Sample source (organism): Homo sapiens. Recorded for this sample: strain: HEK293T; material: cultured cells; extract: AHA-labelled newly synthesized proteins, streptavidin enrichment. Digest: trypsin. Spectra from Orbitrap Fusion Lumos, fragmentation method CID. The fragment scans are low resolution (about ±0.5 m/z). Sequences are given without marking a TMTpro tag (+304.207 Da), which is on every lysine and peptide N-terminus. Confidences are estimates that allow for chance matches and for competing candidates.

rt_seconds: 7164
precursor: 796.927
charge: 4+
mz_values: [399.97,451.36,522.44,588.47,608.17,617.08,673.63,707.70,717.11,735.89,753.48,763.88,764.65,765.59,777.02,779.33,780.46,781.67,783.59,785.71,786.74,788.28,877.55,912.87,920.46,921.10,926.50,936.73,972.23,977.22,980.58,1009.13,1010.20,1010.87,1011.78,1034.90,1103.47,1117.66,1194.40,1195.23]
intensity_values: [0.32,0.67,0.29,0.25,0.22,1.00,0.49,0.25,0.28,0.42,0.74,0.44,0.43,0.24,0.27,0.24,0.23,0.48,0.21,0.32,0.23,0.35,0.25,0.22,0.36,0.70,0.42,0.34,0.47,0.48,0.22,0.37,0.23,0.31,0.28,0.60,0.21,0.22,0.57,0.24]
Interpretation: FSLLSQHDISFYEALESDPLHK
Est. probability: 0.99
Calculated monoisotopic mass: 3183.6738 Da
Backbone bonds with an ion: 10 of 21
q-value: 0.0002
Protein: 2',5'-phosphodiesterase 12 (PDE12, Q6L8Q7)
Organism: Homo sapiens
Precursor neutral mass: 3183.679 Da
What each peak is: {"y(4)++": 399.97, "y(1)": 451.36, "y(2)": 588.47, "b(8)++": 617.08, "b(9)++": 673.63, "b(10)++": 717.11, "y(16)+++": 735.89, "y(13)++": 920.46, "b(13)++": 936.73, "b(14)++": 972.23, "y(14)++": 977.22, "b(6)": 980.58, "y(15)++": 1034.90, "y(16)++": 1103.47, "b(7)": 1117.66, "b(18)++": 1194.40}